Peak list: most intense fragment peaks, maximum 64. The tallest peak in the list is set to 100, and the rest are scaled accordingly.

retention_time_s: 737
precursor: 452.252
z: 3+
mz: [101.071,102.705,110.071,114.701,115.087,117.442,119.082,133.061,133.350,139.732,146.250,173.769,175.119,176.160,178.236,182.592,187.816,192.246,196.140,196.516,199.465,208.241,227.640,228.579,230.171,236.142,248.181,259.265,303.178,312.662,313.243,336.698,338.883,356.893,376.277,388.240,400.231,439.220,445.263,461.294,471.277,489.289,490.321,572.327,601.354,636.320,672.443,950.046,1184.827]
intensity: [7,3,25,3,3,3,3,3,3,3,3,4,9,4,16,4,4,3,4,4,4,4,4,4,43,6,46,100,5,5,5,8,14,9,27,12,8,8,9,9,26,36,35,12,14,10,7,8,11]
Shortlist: {"[+229.1629]-TGTM[+15.9949]TQNK[+229.1629]": 0.99}
Modifications: a TMT 6/10/11-plex tag on the N-terminus, oxidation on M4 and a TMT 6/10/11-plex tag on K8
Formula: C50[13C]8H101N13[15N]2O19S
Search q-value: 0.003
Protein match: Calcium-transporting ATPase (yloB, O34431)
Precursor neutral mass: 1353.734 Da
Fragment matches:
- 230.17: cleaved tag
- 489.29: b3
- 490.32: y2
- 376.28: y1
- 471.28: b3-H2O
- 601.35: y3-NH3
- 388.24: b2
- 572.33: b4-CH4SO
- 636.32: b4
- 461.29: a3
- 101.07: imm. Q

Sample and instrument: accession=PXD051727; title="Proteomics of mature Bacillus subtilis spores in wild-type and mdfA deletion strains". Source species: Bacillus subtilis PY79. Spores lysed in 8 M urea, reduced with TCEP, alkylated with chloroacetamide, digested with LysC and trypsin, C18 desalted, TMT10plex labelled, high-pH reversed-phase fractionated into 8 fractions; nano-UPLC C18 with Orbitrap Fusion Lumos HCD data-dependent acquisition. Sample details: strain: PY79; material: mature spores; extract: high pH reversed-phase peptide fraction; fraction: 4. Proteolysis: trypsin.